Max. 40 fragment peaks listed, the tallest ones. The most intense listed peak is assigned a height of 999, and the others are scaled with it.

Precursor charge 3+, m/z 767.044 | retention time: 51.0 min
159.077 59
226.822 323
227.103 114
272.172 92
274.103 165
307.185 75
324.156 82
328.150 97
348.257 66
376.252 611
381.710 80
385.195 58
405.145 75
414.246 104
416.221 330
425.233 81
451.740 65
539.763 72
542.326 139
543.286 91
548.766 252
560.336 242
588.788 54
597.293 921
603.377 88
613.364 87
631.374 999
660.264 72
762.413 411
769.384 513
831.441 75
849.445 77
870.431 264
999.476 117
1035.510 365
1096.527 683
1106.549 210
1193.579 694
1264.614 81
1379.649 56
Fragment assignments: 159.077 is int SA | 227.103 is int PE | 272.172 is y2 | 274.103 is int SAD | 324.156 is int PPE | 328.150 is int PET | 348.257 is a1 | 376.252 is b1 | 385.195 is y7^2+ | 405.145 is int MSAD | 414.246 is y4 | 539.763 is y10-18^2+ | 542.326 is b3-18 | 543.286 is y5 | 548.766 is y10^2+ | 560.336 is b3 | 597.293 is y11^2+ | 603.377 is a4 | 613.364 is b4-18 | 631.374 is b4 | 762.413 is b5 | 769.384 is y7 | 831.441 is b6-18 | 849.445 is b6 | 870.431 is y8 | 999.476 is y9 | 1035.510 is b8 | 1096.527 is y10 | 1106.549 is b9 | 1193.579 is y11 | 1264.614 is y12 | 1379.649 is y13
Best candidate: (+304.21)-APSAMSADAPPETPEEAAPR
Match probability: 99%
Modifications: a TMTpro tag on the N-terminus
Elemental formula: C91[13C]7H156N24[15N]2O35S
Bonds covered: 15 of 19
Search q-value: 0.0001
Protein match: Uncharacterized protein (Bd1580, Q6MMP6)
Position in protein: 91-110
Organism: Bdellovibrio bacteriovorus
Precursor neutral mass: 2298.110 Da
Stretches of unproven order: P2-S3, P14-E15, P19-R20

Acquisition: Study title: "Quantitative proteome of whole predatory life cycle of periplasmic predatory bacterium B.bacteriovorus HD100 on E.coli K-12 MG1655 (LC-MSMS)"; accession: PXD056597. Sample source (organism): Bdellovibrio bacteriovorus HD100. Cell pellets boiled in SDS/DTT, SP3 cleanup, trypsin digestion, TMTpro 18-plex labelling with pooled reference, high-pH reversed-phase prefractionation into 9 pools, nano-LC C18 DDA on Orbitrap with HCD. Proteolysis was carried out with trypsin. These spectra were measured on Orbitrap Fusion Lumos.